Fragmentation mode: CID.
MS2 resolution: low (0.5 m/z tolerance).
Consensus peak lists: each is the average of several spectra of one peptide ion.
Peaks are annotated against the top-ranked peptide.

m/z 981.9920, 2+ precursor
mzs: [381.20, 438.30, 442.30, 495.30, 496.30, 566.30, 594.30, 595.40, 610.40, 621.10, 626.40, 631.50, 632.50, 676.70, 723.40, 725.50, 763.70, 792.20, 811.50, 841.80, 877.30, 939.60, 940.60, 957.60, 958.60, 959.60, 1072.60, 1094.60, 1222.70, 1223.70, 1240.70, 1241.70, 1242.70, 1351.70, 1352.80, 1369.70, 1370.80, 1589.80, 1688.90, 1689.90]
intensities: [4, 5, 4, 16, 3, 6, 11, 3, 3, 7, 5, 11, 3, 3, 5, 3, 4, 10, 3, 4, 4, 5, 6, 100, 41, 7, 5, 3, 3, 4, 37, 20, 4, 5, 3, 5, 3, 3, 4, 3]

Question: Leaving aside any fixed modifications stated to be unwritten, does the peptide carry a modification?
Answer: Yes. The peptide carries the following: cyclisation to pyroglutamate on Q1.

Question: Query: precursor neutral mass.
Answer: Mass (neutral) 1961.969 Da, computed as (m/z − 1.00728) × 2.

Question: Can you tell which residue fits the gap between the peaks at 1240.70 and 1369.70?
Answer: The peaks are 129.00 apart, matching glutamate (E) with residue mass 129.04.

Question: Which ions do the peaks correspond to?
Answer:
631.50,y5
957.60,y8 +PND
1072.60,y9 +D
1240.70,y11 +PA
621.10,y11++
1369.70,y12 +E
792.20,y15++ +GGV
381.20,b4
438.30,b5 +G
495.30,b6 +G
594.30,b7 +V
723.40,b8 +E
1589.80,b16
1688.90,b17 +V
939.60,y8-H2O
940.60,y8-NH3
1222.70,y11-H2O
1223.70,y11-NH3
1351.70,y12-H2O
566.30,a7
496.30,b6 iso1
595.40,b7 iso1
632.50,y5 iso1
958.60,y8 iso1
1241.70,y11 iso1
1352.80,y12-H2O iso1
1370.80,y12 iso1
1689.90,b17 iso1

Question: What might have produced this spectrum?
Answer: Q[-17.0265]VAVGGVEPADPNDKEVQK
Est. probability: 99%
Not ruled out: none found

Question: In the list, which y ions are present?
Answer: y5, y8, y9, y11, y12 and y15.

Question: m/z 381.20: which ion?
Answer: It is b4 at m/z 381.20: the first 4 residues (QVAV), charge 1+.